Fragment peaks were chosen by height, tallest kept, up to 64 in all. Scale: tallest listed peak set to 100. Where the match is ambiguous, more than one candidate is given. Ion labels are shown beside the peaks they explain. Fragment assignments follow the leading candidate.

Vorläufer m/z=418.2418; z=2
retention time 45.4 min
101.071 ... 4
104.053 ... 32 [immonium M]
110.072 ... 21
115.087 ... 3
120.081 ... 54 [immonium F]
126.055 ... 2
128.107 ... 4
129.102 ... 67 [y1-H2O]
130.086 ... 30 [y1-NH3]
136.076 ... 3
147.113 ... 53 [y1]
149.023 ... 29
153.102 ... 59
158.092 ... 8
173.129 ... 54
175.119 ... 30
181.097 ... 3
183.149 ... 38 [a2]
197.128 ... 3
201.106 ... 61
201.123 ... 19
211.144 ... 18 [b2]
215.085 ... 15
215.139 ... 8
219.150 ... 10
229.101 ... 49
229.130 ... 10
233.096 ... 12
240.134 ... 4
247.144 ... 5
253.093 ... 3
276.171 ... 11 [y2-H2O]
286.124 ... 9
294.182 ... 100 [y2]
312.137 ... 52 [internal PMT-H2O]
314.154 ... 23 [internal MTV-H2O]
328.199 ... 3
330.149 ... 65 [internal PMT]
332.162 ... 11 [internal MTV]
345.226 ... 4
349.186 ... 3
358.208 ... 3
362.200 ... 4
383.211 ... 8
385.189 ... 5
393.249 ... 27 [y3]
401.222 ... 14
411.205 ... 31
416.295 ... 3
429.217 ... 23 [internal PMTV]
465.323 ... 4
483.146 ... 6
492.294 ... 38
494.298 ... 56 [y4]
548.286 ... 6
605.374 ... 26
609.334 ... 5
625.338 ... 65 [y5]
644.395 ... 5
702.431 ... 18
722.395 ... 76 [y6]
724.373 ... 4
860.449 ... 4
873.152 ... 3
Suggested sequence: IPMTVFK (confident)
Mods: none
Chemical formula: C40H66N8O9S
Theoretical neutral mass: 834.4673 Da
Precursor mass error: +2.0 ppm
Share of listed intensity explained: 56%
Cleavages seen: 6 of 6
Protein: 2-aminoethylphosphonate--pyruvate transaminase (FUT82_08635, A0A0B7GPP9)
Neutral mass: 834.469 Da
Looks chimeric with: MPIFVAR, 2+, precursor 417.24. Ions: y1 175.119, b2 229.101, y3 345.226, y4 492.294, y5 605.374, y6 702.431

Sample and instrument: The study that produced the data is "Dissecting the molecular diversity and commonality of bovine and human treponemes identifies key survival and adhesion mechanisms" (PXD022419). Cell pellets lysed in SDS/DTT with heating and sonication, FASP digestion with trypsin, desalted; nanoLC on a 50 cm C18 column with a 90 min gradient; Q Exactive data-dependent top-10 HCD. Sample details: material: cell pellet. Proteins were proteolysed with trypsin. MS instrument: Q Exactive.